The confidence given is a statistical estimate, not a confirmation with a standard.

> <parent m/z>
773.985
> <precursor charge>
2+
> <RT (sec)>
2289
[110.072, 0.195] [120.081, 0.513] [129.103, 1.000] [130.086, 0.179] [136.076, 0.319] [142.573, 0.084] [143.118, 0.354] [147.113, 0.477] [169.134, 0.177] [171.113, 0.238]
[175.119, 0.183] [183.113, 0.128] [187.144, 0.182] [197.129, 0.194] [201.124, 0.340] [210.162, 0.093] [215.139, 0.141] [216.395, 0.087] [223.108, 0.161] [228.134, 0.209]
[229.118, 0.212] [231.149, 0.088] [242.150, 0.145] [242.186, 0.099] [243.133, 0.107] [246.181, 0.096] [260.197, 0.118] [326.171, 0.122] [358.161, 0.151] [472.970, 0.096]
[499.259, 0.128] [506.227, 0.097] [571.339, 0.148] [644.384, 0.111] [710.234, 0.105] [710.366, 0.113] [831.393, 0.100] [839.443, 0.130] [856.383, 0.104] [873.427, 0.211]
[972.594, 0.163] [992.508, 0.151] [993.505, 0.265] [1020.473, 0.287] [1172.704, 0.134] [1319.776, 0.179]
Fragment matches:
147.113 y1 +K
260.197 y2 +I
972.594 y9
1172.704 y11 +SI
1319.776 y12 +F
644.384 b12++
129.103 y1-H2O
130.086 y1-NH3
242.186 y2-H2O
210.162 b2-H2O
120.081 immonium F
Interpretation: KVFSIGDKVTVLIK - fairly high
PTMs: none
Formula: C73H127N17O19
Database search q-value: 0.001
Protein: 4-hydroxy-3-methylbut-2-enyl diphosphate reductase (ispH, B0MJ43)
Taxon: Anaerostipes caccae
Precursor neutral mass: 1545.955 Da

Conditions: The study covers Anaerostipes caccae and Pseudoramibacter alactolyticus. Sample details: material: cells; time: mid-exponential phase. Cleavage enzyme: trypsin. The instrument was Q Exactive, and the fragmentation method was HCD.